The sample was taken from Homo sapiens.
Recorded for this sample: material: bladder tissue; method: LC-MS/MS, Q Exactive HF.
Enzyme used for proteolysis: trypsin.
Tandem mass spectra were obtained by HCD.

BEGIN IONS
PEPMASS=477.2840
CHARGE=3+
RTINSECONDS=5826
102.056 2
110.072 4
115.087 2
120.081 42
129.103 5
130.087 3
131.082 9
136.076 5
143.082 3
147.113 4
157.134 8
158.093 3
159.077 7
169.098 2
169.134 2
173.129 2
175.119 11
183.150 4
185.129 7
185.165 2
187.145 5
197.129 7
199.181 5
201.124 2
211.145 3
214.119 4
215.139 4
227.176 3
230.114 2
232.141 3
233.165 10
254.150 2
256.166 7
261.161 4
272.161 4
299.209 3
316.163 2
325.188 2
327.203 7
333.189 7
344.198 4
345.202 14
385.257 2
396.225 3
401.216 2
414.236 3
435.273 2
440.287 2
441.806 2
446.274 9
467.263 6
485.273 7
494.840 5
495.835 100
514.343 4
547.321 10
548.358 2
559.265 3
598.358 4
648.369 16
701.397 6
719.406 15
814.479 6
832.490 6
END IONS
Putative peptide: SALAAAILATTLTGR (prob. 99%)
Modifications: none
Formula: C62H112N18O20
Monoisotopic mass: 1428.8300 Da
Mass error: +0.1 ppm
Intensity explained: 36%
Bond coverage: 12 of 14
Labelled peaks: 648.37 [y6] | 719.41 [y7] | 175.12 [y1] | 547.32 [y5] | 446.27 [y4] | 131.08 [a2] | 256.17 [int(ALA)] | 485.27 [b6] | 333.19 [y3] | 159.08 [b2] | 327.20 [int(ALAA)] | 832.49 [y8] | 701.40 [y7-H2O] | 814.48 [y8-H2O] | 467.26 [b6-H2O] | 214.12 [int(AAA)] | 272.16 [b3] | 598.36 [b7] | 396.23 [b5-H2O] | 158.09 [y1-NH3] | 414.24 [b5] | 232.14 [y2] | 316.16 [y3-NH3] | 254.15 [b3-H2O] | 325.19 [b4-H2O]